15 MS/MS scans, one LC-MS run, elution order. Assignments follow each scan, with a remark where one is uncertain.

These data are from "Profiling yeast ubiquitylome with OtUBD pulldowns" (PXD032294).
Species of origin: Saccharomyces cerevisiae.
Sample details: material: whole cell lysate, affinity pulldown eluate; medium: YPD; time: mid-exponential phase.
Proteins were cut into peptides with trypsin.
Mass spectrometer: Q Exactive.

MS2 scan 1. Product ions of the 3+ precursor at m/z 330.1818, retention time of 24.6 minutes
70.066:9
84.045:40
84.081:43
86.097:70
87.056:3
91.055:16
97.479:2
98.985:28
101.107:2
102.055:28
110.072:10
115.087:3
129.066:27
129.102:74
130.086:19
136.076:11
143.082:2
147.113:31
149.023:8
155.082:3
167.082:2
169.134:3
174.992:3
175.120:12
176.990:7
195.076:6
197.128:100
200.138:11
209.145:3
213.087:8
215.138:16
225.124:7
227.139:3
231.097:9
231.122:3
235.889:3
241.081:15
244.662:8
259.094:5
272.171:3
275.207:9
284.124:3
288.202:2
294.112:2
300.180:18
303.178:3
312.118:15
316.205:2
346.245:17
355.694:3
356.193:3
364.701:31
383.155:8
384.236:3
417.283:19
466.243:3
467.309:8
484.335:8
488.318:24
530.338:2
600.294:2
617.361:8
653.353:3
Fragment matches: 147.113 is y1 +K; 275.207 is y2 +K; 346.245 is y3 +A; 417.283 is y4 +A; 209.145 is y4++; 488.318 is y5 +A; 244.662 is y5++; 617.361 is y6 +E; 129.102 is y1-H2O; 130.086 is y1-NH3; 300.180 is y6-H2O++; 364.701 is y7-H2O++; 225.124 is b2-H2O; 102.055 is a1; 215.138 is a2; 84.045 is immonium E-H2O; 84.081 is immonium K-NH3; 86.097 is immonium L/I; 101.107 is immonium K
Best hit: EIEEAAAKK (99%)
Monoisotopic mass: 987.5237 Da | Backbone bonds with an ion: 6 of 8 | Source protein: Eukaryotic translation initiation factor 3 subunit A (RPG1, P38249)

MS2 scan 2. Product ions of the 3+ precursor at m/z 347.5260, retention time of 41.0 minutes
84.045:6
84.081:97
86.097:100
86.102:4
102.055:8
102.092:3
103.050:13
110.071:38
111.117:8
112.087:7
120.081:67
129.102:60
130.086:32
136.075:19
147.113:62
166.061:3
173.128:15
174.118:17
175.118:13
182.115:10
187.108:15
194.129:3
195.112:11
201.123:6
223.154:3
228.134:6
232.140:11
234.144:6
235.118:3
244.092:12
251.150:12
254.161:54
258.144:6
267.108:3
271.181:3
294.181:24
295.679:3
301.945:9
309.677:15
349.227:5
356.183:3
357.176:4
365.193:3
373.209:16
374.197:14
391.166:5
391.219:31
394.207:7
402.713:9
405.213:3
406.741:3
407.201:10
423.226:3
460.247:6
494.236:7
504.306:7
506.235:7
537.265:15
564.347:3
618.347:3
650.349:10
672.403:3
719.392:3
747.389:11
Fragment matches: 147.113 is y1 +K; 294.181 is y2 +F; 423.226 is y3 +E; 537.265 is y4 +N; 650.349 is y5 +L; 394.207 is y6++ +H; 254.161 is b2 +RP; 391.219 is b3 +H; 504.306 is b4 +L; 618.347 is b5 +N; 309.677 is b5++; 747.389 is b6 +E; 374.197 is b6++; 129.102 is y1-H2O; 130.086 is y1-NH3; 405.213 is y3-H2O; 373.209 is b3-H2O; 187.108 is b3-H2O++; 365.193 is b6-H2O++; 719.392 is a6; 223.154 is HL-CO internal; 228.134 is LN internal; 235.118 is PH internal; 244.092 is NE internal; 251.150 is HL internal; 357.176 is LNE internal; 494.236 is HLNE internal; 84.045 is immonium E-H2O; 84.081 is immonium K-NH3; 86.097 is immonium L/I; 102.055 is immonium E; 110.071 is immonium H; 112.087 is immonium R-NH3; 120.081 is immonium F
Best hit: RPHLNEFK (99%)
Monoisotopic mass: 1039.5563 Da | Backbone bonds with an ion: 6 of 7 | Source protein: Chromatin structure-remodeling complex protein RSC3 (RSC3, Q06639)

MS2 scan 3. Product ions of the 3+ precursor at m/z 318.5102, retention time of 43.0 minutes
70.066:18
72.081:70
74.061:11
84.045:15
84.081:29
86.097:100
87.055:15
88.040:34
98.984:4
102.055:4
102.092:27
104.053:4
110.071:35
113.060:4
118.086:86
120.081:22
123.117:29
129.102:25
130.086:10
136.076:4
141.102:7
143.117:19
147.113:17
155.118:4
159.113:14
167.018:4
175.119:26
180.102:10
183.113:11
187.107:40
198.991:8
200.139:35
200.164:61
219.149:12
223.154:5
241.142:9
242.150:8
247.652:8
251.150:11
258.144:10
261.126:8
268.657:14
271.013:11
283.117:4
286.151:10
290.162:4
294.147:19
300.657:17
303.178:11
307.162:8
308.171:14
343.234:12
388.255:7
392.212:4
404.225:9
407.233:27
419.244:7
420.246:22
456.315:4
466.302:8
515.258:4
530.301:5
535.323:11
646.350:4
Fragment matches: 175.119 is y1 +R; 303.178 is y2 +Q; 404.225 is y3 +T; 646.350 is y5 +LE; 392.212 is y6++ +H; 308.171 is b3 +GIH; 286.151 is y2-NH3; 515.258 is y4-H2O; 290.162 is b3-H2O; 143.117 is a2; 74.061 is immonium T; 84.045 is immonium E-H2O; 86.097 is immonium L/I; 102.055 is immonium E; 110.071 is immonium H
Best hit: GIHLETQR (99%)
Monoisotopic mass: 952.5090 Da | Backbone bonds with an ion: 5 of 7 | Source protein: Serine/threonine-protein kinase BUR1 (SGV1, P23293)

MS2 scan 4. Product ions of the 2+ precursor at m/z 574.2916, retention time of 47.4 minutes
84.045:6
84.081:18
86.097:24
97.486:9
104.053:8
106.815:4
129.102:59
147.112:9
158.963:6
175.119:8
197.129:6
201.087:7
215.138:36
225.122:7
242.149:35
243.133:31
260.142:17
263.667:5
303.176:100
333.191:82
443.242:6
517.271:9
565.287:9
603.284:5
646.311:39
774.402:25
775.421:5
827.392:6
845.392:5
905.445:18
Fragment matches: 175.119 is y1 +R; 303.176 is y2 +Q; 517.271 is y4 +VD; 646.311 is y5 +E; 774.402 is y6 +K; 905.445 is y7 +M; 243.133 is b2 +EL; 845.392 is b7; 225.122 is b2-H2O; 827.392 is b7-H2O; 215.138 is a2; 565.287 is precursor-H2O++; 260.142 is MK internal; 84.045 is immonium E-H2O; 84.081 is immonium K-NH3; 86.097 is immonium L/I; 104.053 is immonium M
Best hit: ELMKEVDQR (99%)
Monoisotopic mass: 1146.5703 Da | Backbone bonds with an ion: 6 of 8 | Source protein: Pleiotropic ABC efflux transporter of multiple drugs (PDR5, P33302)

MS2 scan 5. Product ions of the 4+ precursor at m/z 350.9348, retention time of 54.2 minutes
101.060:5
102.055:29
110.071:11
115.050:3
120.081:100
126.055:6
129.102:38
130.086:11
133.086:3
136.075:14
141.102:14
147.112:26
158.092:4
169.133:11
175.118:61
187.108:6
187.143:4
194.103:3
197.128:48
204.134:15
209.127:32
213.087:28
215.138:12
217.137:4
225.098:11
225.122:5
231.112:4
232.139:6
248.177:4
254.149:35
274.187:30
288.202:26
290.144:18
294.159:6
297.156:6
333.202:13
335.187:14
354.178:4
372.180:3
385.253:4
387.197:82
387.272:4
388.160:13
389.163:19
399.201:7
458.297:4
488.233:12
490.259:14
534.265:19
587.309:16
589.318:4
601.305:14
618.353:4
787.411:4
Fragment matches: 175.118 is y1 +R; 387.197 is b3 +WSL; 587.309 is b5 +LS; 158.092 is y1-NH3
Best hit: WSLLSDDPQIAR (80%)

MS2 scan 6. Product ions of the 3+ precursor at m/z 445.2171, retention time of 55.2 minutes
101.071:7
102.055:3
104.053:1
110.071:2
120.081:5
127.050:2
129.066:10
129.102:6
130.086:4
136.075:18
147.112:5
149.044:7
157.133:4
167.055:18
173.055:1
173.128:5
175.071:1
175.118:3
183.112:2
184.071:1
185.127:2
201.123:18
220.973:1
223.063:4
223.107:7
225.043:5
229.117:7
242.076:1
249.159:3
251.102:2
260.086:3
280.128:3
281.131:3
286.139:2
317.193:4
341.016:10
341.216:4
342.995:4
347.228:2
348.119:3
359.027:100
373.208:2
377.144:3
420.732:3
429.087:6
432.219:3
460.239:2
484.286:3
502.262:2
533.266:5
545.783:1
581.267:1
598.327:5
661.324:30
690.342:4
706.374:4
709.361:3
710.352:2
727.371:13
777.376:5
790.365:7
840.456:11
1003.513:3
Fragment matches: 147.112 is y1 +K; 347.228 is y3 +SL; 484.286 is y4 +H; 598.327 is y5 +N; 727.371 is y6 +E; 840.456 is y7 +I; 420.732 is y7++; 1003.513 is y8 +Y; 502.262 is y8++; 545.783 is y9++ +S; 129.066 is b2 +AG; 129.102 is y1-H2O; 130.086 is y1-NH3; 709.361 is y6-H2O; 101.071 is a2; 242.076 is GDS-H2O internal; 260.086 is GDS internal; 102.055 is immonium E; 110.071 is immonium H; 136.075 is immonium Y
Best hit: AGDSYIENHSLK (99%)
Monoisotopic mass: 1332.6310 Da | Backbone bonds with an ion: 9 of 11 | Source protein: Acetyl-coenzyme A synthetase 1 (ACS1, Q01574)

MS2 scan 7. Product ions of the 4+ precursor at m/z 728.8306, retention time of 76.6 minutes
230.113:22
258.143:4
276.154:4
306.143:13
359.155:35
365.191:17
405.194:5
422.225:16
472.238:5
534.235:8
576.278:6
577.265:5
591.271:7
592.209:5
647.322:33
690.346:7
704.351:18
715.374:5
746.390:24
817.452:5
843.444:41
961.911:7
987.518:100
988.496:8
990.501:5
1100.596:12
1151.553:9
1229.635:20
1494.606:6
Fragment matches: 276.154 is y2 +EK; 405.194 is y3 +E; 534.235 is y4 +E; 647.322 is y5 +I; 746.390 is y6 +V; 843.444 is y7 +P; 422.225 is y7++; 990.501 is y8 +F; 365.191 is b3 +LNH; 1494.606 is b14; 961.911 is b18++; 258.143 is y2-H2O
Best hit: LNHPSQGSDDAQDEKQGDFPVIEEEK (90%)
Monoisotopic mass: 2911.3108 Da | Backbone bonds with an ion: 9 of 25 | Source protein: Peptide transporter PTR2 (PTR2, P32901)

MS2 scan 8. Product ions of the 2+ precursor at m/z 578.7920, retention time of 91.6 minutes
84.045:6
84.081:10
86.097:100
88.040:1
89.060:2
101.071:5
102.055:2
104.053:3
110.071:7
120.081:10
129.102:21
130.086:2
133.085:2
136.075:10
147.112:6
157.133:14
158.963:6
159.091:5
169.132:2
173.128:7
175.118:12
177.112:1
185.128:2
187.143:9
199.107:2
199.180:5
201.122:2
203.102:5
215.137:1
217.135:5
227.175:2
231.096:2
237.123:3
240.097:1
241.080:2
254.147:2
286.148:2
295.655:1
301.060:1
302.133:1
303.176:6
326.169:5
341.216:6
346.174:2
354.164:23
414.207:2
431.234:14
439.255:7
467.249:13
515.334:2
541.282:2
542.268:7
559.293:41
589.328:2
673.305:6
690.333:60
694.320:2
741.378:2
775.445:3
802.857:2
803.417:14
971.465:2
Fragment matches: 175.118 is y1 +R; 303.176 is y2 +Q; 431.234 is y3 +Q; 559.293 is y4 +Q; 690.333 is y5 +M; 803.417 is y6 +L; 241.080 is b2 +(pyro)-QE; 354.164 is b3 +L; 467.249 is b4 +L; 286.148 is y2-NH3; 414.207 is y3-NH3; 541.282 is y4-H2O; 542.268 is y4-NH3; 673.305 is y5-NH3; 84.045 is a1; 326.169 is a3; 439.255 is a4; 199.180 is LL-CO internal; 227.175 is LL internal; 86.097 is immonium L/I; 101.071 is immonium Q; 102.055 is immonium E; 104.053 is immonium M
Best hit: (pyro)-QELLMQQQR (99%)
Monoisotopic mass: 1155.5706 Da | Backbone bonds with an ion: 7 of 8 | Source protein: Protein LDB19 (LDB19, Q12502)

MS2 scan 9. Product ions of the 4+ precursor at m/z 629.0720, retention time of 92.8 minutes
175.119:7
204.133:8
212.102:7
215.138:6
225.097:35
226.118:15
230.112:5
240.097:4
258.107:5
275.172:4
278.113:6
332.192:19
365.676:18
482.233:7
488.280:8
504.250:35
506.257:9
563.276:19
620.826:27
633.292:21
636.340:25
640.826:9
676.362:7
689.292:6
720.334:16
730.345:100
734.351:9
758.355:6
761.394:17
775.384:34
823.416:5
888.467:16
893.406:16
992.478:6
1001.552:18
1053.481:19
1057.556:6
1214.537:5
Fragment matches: 175.119 is y1 +R; 504.250 is y5; 633.292 is y6 +E; 730.345 is y7 +P; 365.676 is y7++; 893.406 is y8 +Y; 992.478 is y9 +V; 225.097 is b2 +SH; 482.233 is b5 +GLS; 640.826 is b12++; 761.394 is b14++ +IQ; 212.102 is PN internal
Best hit: SHGLSPNLLHSHIQVYPEGSGQR (90%)
Monoisotopic mass: 2512.2571 Da | Backbone bonds with an ion: 9 of 22 | Source protein: Dolichyl-phosphate-mannose--protein mannosyltransferase 6 (PMT6, P42934)

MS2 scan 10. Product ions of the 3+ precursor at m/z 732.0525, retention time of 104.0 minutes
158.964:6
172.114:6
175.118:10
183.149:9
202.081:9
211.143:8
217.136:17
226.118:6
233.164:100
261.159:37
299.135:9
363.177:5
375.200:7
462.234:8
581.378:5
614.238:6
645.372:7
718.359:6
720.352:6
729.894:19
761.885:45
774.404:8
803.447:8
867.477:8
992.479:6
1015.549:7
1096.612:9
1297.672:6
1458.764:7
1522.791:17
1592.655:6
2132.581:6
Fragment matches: 175.118 is y1 +R; 645.372 is y5; 803.447 is y7 +AS; 1297.672 is y11; 1522.791 is y13 +PQ; 761.885 is y13++; 261.159 is b2 +FL; 375.200 is b3 +N; 462.234 is b4 +S; 581.378 is y5-CH4SO; 1096.612 is y10-CH4SO; 729.894 is y13-CH4SO++; 233.164 is a2; 183.149 is PI-CO internal; 202.081 is NS internal; 211.143 is PI internal; 226.118 is PQ internal; 299.135 is NSP internal; 363.177 is PQH internal
Best hit: FLNSPIPQHTQQASPLLM(ox)R (90%)
Monoisotopic mass: 2193.1365 Da | Backbone bonds with an ion: 8 of 18 | Source protein: SRP-independent targeting protein 1 (SND1, Q04007)

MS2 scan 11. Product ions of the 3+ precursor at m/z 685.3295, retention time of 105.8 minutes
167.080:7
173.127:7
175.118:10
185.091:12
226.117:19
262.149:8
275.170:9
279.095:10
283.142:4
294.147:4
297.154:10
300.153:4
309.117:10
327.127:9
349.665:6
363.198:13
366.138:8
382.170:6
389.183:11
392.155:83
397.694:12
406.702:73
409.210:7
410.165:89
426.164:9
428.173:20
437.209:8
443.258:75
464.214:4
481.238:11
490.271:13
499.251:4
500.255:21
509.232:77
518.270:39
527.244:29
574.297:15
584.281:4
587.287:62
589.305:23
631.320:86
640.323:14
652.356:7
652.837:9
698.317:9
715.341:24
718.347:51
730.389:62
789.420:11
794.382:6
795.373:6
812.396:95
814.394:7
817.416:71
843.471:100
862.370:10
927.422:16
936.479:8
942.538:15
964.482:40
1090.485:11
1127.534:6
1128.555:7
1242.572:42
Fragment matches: 175.118 is y1 +R; 262.149 is y2 +S; 363.198 is y3 +T; 500.255 is y4 +H; 587.287 is y5 +S; 294.147 is y5++; 715.341 is y6 +Q; 812.396 is y7 +P; 406.702 is y7++; 927.422 is y8 +D; 464.214 is y8++; 1090.485 is y9 +Y; 518.270 is b5; 589.305 is b6 +A; 718.347 is b7 +E; 817.416 is b8 +V; 409.210 is b8++; 964.482 is b9 +F; 1242.572 is b11 +YD; 698.317 is y6-NH3; 349.665 is y6-NH3++; 794.382 is y7-H2O; 795.373 is y7-NH3; 397.694 is y7-H2O++; 490.271 is a5; 789.420 is a8; 226.117 is PQ internal; 279.095 is YD internal; 300.153 is AEV internal; 426.164 is FYD internal; 428.173 is DPQS internal; 437.209 is VHAE internal
Best hit: (pyro)-QGLVHAEVFYDPQSHTSR (99%)
Monoisotopic mass: 2052.9654 Da | Backbone bonds with an ion: 13 of 17 | Source protein: Adenine deaminase (AAH1, P53909)

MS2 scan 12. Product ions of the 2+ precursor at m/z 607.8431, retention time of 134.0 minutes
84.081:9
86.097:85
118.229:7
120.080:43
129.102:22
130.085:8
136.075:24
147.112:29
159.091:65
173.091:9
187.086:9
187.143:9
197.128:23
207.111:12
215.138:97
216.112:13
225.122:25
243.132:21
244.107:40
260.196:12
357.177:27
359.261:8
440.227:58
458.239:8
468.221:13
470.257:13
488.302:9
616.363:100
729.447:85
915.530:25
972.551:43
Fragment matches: 147.112 is y1 +K; 260.196 is y2 +I; 359.261 is y3 +V; 488.302 is y4 +E; 616.363 is y6 +GA; 729.447 is y7 +I; 915.530 is y8 +W; 972.551 is y9 +G; 243.132 is b2 +EL; 129.102 is y1-H2O; 130.085 is y1-NH3; 225.122 is b2-H2O; 468.221 is b4-H2O; 215.138 is a2; 216.112 is GW-CO internal; 244.107 is GW internal; 357.177 is GAEV internal; 84.081 is immonium K-NH3; 86.097 is immonium L/I; 159.091 is immonium W
Best hit: ELGWIGAEVIK (99%)
Monoisotopic mass: 1213.6707 Da | Backbone bonds with an ion: 8 of 10 | Source protein: Myosin-2 (MYO2, P19524)

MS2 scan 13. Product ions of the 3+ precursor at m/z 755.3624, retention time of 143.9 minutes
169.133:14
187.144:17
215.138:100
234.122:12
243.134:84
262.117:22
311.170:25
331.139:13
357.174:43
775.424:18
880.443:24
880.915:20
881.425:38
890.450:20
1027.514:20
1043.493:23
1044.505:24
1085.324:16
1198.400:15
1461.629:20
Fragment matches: 775.424 is y9; 890.450 is y10 +D; 1027.514 is y11 +H; 1461.629 is y15; 880.915 is y18++ +SIV; 243.134 is b2 +LE; 357.174 is b3 +N; 215.138 is a2; 234.122 is NF-CO internal; 262.117 is NF internal
Best hit: LENFSIVDC(mmts)GLHDGGGVSSLAK (90%)
Monoisotopic mass: 2263.0613 Da | Backbone bonds with an ion: 7 of 21 | Source protein: Ubiquitin fusion degradation protein 4 (UFD4, P33202)

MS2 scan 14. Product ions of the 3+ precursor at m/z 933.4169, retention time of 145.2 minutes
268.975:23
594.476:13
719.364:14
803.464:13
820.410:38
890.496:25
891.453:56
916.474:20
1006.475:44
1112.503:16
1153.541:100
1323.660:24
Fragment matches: 719.364 is y6; 820.410 is y7 +T; 891.453 is y8 +A; 1006.475 is y9 +D; 1153.541 is y10 +F; 1323.660 is y12 +GI; 1112.503 is b9
Best hit: LFHEINNDEC(mmts)DVGIFDATNSTIER (90%)
Monoisotopic mass: 2797.2323 Da | Backbone bonds with an ion: 7 of 23 | Source protein: 6-phosphofructo-2-kinase 2 (PFK27, Q12471)

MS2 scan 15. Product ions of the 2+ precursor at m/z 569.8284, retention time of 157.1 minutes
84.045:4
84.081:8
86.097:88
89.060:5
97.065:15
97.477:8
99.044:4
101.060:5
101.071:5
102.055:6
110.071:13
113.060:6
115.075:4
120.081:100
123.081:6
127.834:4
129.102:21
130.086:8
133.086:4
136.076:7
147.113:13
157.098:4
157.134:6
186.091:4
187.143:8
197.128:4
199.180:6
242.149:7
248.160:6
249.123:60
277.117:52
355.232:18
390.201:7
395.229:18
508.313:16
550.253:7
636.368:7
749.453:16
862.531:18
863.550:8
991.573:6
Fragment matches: 147.113 is y1 +K; 248.160 is y2 +T; 395.229 is y3 +F; 508.313 is y4 +I; 636.368 is y5 +Q; 749.453 is y6 +I; 862.531 is y7 +L; 991.573 is y8 +E; 277.117 is b2 +FE; 390.201 is b3 +L; 129.102 is y1-H2O; 130.086 is y1-NH3; 249.123 is a2; 242.149 is IQ internal; 355.232 is LIQ internal; 84.045 is immonium E-H2O; 84.081 is immonium K-NH3; 86.097 is immonium L/I; 101.071 is immonium Q; 102.055 is immonium E; 120.081 is immonium F
Best hit: FELIQIFTK (99%)
Monoisotopic mass: 1137.6434 Da | Backbone bonds with an ion: 8 of 8 | Source protein: Glycylpeptide N-tetradecanoyltransferase (NMT1, P14743)